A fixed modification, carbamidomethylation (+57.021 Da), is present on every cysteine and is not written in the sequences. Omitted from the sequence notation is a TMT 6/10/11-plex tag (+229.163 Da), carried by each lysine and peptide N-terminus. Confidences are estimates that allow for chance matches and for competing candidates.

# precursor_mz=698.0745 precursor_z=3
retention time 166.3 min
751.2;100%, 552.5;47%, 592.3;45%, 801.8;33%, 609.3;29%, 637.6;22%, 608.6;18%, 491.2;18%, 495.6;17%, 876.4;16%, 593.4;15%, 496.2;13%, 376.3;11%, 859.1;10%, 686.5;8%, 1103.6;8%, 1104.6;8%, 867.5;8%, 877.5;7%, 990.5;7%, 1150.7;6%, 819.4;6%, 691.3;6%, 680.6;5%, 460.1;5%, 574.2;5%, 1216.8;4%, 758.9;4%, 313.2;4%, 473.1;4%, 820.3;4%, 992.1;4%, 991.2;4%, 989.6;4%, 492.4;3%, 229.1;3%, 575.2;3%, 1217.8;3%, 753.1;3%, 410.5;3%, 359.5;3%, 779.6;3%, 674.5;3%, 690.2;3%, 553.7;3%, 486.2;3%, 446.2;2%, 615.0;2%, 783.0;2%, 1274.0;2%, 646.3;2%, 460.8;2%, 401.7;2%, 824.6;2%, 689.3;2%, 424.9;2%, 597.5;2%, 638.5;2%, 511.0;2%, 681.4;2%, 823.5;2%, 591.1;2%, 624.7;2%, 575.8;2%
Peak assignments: 376.3: y(1) +K; 491.2: y(2) +D; 592.3: y(3) +T; 691.3: y(4) +V; 819.4: y(5) +Q; 876.4: y(6) +G; 989.6: y(7) +I; 990.5: b(7); 496.2: b(7)++; 1103.6: b(8) +I; 552.5: b(8)++; 609.3: b(9)++ +I; 637.6: b(10)++ +G; 751.2: b(12)++ +QV; 801.8: b(13)++ +T; 859.1: b(14)++ +D; 492.4: y(2) iso1; 593.4: y(3) iso1; 820.3: y(5) iso1; 877.5: y(6) iso1
Best match: TFEQLAAIIGQVTDK, almost certain
Error: +1.7 ppm | Explained intensity: 70% | Protein: Endonuclease 4 (PAPYR_7238, A0ABQ8UDG4) | Residues: 978-992 | Taxon: Paratrimastix pyriformis | Neutral mass: 2091.202 Da | Order taken from the database: T1-A7

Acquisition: The sample is from Paratrimastix pyriformis. The digestion used trypsin. The spectra come from Orbitrap Fusion, and fragmentation was by CID. Low-resolution MS/MS; allow 0.5 m/z on fragment masses.